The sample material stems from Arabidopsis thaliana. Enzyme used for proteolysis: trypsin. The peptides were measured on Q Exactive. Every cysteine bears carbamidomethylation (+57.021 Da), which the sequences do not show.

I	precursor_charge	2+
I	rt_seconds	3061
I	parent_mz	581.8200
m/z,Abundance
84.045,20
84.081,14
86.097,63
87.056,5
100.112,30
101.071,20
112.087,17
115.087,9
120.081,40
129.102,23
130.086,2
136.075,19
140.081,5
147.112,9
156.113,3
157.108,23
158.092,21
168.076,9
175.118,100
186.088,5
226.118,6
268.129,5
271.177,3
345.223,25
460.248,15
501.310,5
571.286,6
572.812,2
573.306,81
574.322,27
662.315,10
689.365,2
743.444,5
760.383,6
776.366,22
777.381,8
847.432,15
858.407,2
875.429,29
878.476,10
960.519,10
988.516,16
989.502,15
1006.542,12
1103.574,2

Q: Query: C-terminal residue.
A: Arginine [R].

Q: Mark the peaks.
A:
175.118,y1 +R
501.310,y4 +NVL
878.476,y7 +TFE
1006.542,y8 +Q
662.315,b5
776.366,b6 +N
875.429,b7 +V
988.516,b8 +L
157.108,y1-18
158.092,y1-17
271.177,y2-17
989.502,y8-17
858.407,b7-17
960.519,a8
572.812,prec-18(2+)
573.306,prec-17(2+)
84.045,imm(E-18)
86.097,imm(L/I)
87.056,imm(N)
101.071,imm(Q)
112.087,imm(R-17)
120.081,imm(F)

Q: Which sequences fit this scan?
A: RQTFENVLR
How sure: 99%
Alternatives: none in contention